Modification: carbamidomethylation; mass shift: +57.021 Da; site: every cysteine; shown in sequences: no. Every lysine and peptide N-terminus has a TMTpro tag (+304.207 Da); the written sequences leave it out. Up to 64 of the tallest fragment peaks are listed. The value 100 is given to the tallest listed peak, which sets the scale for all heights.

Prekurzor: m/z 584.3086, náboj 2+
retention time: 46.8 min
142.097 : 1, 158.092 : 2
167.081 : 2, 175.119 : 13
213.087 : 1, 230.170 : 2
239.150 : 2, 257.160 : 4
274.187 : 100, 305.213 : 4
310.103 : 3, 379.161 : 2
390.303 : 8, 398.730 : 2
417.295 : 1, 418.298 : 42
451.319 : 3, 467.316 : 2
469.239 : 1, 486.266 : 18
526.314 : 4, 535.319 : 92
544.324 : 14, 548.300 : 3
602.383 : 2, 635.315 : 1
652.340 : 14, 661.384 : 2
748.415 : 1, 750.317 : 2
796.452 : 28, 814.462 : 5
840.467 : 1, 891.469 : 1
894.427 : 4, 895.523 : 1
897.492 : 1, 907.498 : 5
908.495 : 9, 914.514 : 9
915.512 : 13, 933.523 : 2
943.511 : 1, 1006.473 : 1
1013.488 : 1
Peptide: LPS(+79.97)PDVR - confident
Chemical formula: C42[13C]7H84N11[15N]2O17P | Monoisotopic mass: 1166.6021 Da | Precursor error: +0.4 ppm | Intensity explained: 77% | Bond coverage: 4 of 6 | From protein: Uncharacterized protein C1orf198 (C1orf198, Q9H425) | Order not shown by the fragments: P2-S3, P4-D5
Peak assignments: 158.092 [y1-17] | 175.119 [y1] | 213.087 [PD internal] | 257.160 [y2-17] | 274.187 [y2] | 305.213 [tag ion] | 390.303 [a1] | 418.298 [b1] | 469.239 [y4-17] | 486.266 [y4] | 535.319 [prec-98^2+] | 652.340 [y6-98] | 750.317 [y6] | 796.452 [b5-98] | 894.427 [b5] | 895.523 [b6-98]

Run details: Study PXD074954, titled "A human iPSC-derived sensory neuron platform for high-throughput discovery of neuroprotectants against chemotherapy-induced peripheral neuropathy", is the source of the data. The sample is from Homo sapiens. Sample conditions: run type: fraction series; extract: Fe-NTA phosphopeptide enrichment; fraction: 14. Protease used: trypsin. Fragmentation: HCD; instrument: Orbitrap Ascend.